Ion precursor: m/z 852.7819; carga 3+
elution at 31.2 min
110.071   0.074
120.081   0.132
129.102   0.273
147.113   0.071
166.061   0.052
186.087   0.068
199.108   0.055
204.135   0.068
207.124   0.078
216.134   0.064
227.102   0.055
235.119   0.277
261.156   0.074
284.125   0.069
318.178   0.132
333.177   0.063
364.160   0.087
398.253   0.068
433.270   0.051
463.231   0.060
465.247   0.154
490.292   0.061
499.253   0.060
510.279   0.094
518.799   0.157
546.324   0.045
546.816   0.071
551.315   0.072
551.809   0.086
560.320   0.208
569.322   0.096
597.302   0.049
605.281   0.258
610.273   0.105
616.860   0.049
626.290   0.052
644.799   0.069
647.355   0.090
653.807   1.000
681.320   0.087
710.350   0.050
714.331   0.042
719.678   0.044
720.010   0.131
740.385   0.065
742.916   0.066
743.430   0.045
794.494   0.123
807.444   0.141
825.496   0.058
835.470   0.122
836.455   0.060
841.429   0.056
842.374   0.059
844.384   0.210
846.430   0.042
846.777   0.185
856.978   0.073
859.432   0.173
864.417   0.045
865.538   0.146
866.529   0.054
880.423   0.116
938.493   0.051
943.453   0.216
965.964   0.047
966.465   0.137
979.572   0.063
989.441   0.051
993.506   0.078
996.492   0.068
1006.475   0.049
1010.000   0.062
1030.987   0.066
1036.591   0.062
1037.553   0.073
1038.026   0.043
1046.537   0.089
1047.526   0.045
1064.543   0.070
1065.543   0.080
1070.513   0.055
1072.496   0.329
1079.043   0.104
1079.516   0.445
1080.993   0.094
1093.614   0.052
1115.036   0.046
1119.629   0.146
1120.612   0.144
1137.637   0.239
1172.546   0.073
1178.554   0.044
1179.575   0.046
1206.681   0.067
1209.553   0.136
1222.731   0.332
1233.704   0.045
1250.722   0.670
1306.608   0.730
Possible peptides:
1) QLRPVSIANGTIPHEVYSEFGGGK [0.99]
PTMs: none; Elemental formula: C114H178N32O35; Error: +4.2 ppm; Intensity explained: 65%; Cleavages seen: 17 of 23; Protein match: Small ribosomal subunit protein uS5 (rpsE, B2UQM7); Position in protein: 66-89; Observed mass: 2555.324 Da
Explained peaks:
110.071 imm(H)
120.081 imm(F)
129.102 y_1-H2O
147.113 y_1
186.087 internal AN
204.135 y_2
207.124 internal PH-CO
235.119 internal PH
261.156 y_3
318.178 y_4
364.160 internal PHE
398.253 b_3
433.270 b_8++
463.231 internal PHEV
465.247 y_5
490.292 b_9++
518.799 b_10++
560.320 b_11-H2O++
569.322 b_11++
605.281 y_11++
616.860 b_12-H2O++
626.290 internal PHEVY
644.799 y_12-H2O++
653.807 y_12++
681.320 y_7
710.350 y_13++
742.916 b_14++
794.494 b_7
807.444 b_15++
844.384 y_8
846.777 precursor-H2O+++
856.978 b_16++
943.453 y_9
979.572 b_9
1036.591 b_10
1038.026 b_19-NH3++
1046.537 b_19++
1072.496 y_10
1119.629 b_11-H2O
1120.612 b_11-NH3
1137.637 b_11
1209.553 y_11
1222.731 a_12
1233.704 b_12-NH3
1250.722 b_12
1306.608 y_12

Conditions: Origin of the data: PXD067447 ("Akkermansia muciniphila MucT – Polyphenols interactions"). Sample: Akkermansia muciniphila ATCC BAA-835. The sample: strain: MucT (ATCC BAA-835); material: cells; medium: basal medium; treatment: vehicle control; time: 12 h. Protease used: trypsin. Fragmentation was carried out by HCD, with Orbitrap Exploris 480 as the instrument.